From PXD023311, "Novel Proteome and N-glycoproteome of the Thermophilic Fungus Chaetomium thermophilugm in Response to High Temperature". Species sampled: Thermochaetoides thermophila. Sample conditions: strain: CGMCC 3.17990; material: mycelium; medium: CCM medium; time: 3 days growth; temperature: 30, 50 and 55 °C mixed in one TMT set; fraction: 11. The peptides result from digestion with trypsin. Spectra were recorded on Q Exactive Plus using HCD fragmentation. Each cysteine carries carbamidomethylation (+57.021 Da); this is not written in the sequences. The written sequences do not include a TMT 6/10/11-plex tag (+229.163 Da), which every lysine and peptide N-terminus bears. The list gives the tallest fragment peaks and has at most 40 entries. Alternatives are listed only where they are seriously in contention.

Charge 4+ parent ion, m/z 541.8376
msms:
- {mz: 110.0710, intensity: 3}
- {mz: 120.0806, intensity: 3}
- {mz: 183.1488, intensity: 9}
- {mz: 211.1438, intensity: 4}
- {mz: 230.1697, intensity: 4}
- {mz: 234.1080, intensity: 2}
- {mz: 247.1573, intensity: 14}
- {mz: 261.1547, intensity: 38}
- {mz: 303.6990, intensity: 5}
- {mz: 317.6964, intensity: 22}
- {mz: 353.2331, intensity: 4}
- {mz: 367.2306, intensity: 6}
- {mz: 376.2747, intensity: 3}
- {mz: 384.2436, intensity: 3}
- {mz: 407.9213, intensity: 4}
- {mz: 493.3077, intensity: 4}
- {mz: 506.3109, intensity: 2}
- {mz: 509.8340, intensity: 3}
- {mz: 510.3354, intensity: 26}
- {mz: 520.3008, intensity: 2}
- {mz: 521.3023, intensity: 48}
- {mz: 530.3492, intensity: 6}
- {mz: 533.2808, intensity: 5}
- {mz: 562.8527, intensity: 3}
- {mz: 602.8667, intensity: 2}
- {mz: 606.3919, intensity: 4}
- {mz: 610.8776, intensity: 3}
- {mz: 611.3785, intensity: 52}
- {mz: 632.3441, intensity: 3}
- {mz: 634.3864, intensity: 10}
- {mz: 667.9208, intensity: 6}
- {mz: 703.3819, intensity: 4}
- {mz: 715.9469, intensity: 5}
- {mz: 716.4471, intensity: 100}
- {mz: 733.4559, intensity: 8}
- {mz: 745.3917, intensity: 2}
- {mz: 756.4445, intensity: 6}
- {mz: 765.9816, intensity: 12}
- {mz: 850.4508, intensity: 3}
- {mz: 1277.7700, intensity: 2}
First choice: GPHIVPLPLVRPEPGK (almost certain)
Mods: only the fixed ones | Molecular formula: C96[13C]8H172N24[15N]2O23 | Precursor error: -3.9 ppm | Cleavages seen: 11 of 15 | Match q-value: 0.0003 | Species: Chaetomium thermophilum | Observed mass: 2163.321 Da | Residues the ladder does not order: G1-P2, V10-R11, P12-E13, P14-G15
Marked peaks:
  110.07 H immonium
  183.15 internal-PL-CO
  211.14 internal-PL
  230.17 intact tag
  261.15 b3++
  317.70 b4++
  367.23 b5++
  376.27 y1
  384.24 b2
  407.92 y9+++
  493.31 a3
  506.31 y7++
  521.30 b3
  530.35 y3
  562.85 y8++
  602.87 y9-NH3++
  606.39 a4
  611.38 y9++
  634.39 b4
  667.92 y10++
  716.45 y11++
  733.46 b5
  756.44 y5
  765.98 y12++